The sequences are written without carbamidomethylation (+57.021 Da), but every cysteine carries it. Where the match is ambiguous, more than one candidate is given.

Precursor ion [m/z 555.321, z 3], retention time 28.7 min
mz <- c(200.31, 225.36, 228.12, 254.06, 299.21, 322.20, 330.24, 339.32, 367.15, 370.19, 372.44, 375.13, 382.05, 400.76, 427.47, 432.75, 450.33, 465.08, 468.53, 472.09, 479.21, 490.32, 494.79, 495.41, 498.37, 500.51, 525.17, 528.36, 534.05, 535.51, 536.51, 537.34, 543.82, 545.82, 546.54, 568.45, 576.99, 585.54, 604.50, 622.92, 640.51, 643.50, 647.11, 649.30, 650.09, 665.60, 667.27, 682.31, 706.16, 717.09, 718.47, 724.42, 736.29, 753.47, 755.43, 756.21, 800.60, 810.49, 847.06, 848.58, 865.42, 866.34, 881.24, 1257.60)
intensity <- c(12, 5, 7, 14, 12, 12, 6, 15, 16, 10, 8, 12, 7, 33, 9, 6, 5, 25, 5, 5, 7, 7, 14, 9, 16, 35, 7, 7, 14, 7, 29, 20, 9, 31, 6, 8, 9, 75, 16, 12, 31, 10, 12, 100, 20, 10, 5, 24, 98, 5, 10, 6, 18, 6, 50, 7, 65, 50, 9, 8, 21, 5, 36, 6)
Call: GPVLQGIAKPVNDLSR - almost certain, 99%
Mods: none
Formula: C73H126N22O22
Matched intensity: 53%
Cleavages seen: 10 of 15
From protein: Phosphate acetyltransferase (pta, A0A136WB98)
Residues: 361-376
Protein's organism: Anaerotignum neopropionicum
Residues the ladder does not order: G6-I7, P10-N12, L14-R16
Annotation:
| m/z | ion |
|---|---|
| 375.13 | y3 |
| 490.32 | y4 |
| 800.60 | y7 |
| 400.76 | y7(2+) |
| 500.51 | y9(2+) |
| 585.54 | y11(2+) |
| 649.30 | y12(2+) |
| 706.16 | y13(2+) |
| 755.43 | y14(2+) |
| 536.51 | y15(3+) |
| 254.06 | b3 |
| 367.15 | b4 |
| 495.41 | b5 |
| 736.29 | b8 |
| 432.75 | b9(2+) |
| 640.51 | y12-H2O(2+) |
| 465.08 | y8(2+) or y13-H2O(3+) |

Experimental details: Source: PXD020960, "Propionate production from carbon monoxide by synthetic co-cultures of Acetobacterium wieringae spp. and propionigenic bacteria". The study covers Acetobacterium wieringae and Anaerotignum neopropionicum DSM 3847. Conditions of this sample: strain: Acetobacterium wieringae strain JM + Anaerotignum neopropionicum DSM 3847; material: cell pellet; treatment: carbon monoxide with 20 mM acetate; medium: basal medium with 1 mM formate, 0.1 g/L yeast extract, 20 mM acetate, CO/N2/CO2 (50:30:20) headspace; time: day 15; extract: SDS lysate, in-gel trypsin digest; fraction: gel slice 3. Peptides were generated by digestion with trypsin. Mass spectrometer: LTQ Orbitrap. Fragmentation method: CID. Expect fragment mass errors of up to 0.5 m/z.